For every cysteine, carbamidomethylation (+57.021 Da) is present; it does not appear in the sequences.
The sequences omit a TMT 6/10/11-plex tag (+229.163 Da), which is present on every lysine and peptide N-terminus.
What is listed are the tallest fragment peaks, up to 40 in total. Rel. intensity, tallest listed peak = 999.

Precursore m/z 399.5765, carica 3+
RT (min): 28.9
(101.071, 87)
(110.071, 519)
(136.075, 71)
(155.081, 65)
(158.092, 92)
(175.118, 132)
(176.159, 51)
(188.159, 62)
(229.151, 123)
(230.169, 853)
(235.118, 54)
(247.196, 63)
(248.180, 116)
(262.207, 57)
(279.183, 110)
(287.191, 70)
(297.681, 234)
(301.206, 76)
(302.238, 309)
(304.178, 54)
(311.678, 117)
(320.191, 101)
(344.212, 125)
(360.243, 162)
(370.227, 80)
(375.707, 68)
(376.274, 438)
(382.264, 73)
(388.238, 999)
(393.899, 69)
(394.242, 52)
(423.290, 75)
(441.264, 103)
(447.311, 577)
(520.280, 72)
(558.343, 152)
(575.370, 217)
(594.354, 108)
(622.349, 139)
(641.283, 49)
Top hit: GTPHQAK
Posterior probability: 99%
Chemical formula: C47[13C]8H91N13[15N]2O14 | Mass error: -0.2 ppm | Bond coverage: 5 of 6 | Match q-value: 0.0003 | Precursor neutral mass: 1195.708 Da | Stretches of unproven order: P3-H4
Assignments:
  101.071 immonium Q
  110.071 immonium H
  230.169 intact tag
  235.118 int. PH
  287.191 b1
  304.178 y6^3
  311.678 b4^2
  360.243 a2
  370.227 b2-H2O
  375.707 b5^2
  376.274 y1
  388.238 b2
  393.899 p-NH3^3
  447.311 y2
  558.343 y3-NH3
  575.370 y3
  594.354 a4
  622.349 b4

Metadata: Organism(s): Mus musculus. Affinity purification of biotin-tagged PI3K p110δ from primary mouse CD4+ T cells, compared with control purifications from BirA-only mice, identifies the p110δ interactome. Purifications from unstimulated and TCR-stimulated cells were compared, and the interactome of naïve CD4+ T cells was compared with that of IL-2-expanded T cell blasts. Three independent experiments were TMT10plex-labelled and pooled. Experimental condition: material: CD4+ T cell blasts; extract: streptavidin affinity purification; mixed: p110δ-AviTag vs control pull-down, unstimulated vs TCR-stimulated. Digest: trypsin. MS2 spectra: HCD, acquired on Q Exactive Plus.